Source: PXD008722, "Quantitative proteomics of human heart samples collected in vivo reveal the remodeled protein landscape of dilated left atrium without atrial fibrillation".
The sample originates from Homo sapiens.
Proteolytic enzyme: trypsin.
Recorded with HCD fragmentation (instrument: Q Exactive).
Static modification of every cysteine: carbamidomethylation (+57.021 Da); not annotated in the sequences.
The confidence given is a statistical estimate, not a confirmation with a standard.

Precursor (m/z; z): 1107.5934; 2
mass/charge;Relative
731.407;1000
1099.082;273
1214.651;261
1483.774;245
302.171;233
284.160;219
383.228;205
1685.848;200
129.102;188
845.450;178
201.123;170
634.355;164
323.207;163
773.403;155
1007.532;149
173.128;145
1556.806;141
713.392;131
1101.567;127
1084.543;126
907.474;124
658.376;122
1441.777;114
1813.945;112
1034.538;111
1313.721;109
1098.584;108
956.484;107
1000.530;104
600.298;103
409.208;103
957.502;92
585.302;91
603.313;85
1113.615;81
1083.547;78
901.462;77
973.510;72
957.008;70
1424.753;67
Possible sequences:
  TVTVKEDQVLQQNPPKFDK	secure, 99%
Mods: none; Monoisotopic mass: 2213.1692 Da; Error: +1.4 ppm; Explained intensity: 97%; Bond coverage: 15 of 18; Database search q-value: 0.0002; Source protein: Myosin-6 (MYH6, P13533); Organism: Homo sapiens; Neutral mass: 2213.172 Da; Residues the ladder does not order: T1-V2, P15-K16, F17-D18
Peaks accounted for: 129.102 y1-H2O+ | 173.128 a2+ | 201.123 b2+ | 284.160 b3-H2O+ | 302.171 b3+ | 323.207 int. PPK | 383.228 b4-H2O+ | 409.208 y3+ | 585.302 int. PPKFD | 634.355 y5+ | 658.376 b6+ | 713.392 y6-H2O+ | 731.407 y6+ | 773.403 b7+ | 845.450 y7+ | 901.462 b8+ | 907.474 y15++ | 956.484 y8-NH3+ | 957.008 y16++ | 957.502 y16++ isotope | 973.510 y8+ | 1000.530 b9+ | 1007.532 y17++ | 1034.538 b18++ | 1083.547 y9-H2O+ | 1084.543 y9-NH3+ | 1098.584 parent-H2O++ | 1099.082 parent-NH3++ | 1101.567 y9+ | 1113.615 b10+ | 1214.651 y10+ | 1313.721 y11+ | 1424.753 y12-NH3+ | 1441.777 y12+ | 1483.774 b13+ | 1556.806 y13+ | 1685.848 y14+ | 1813.945 y15+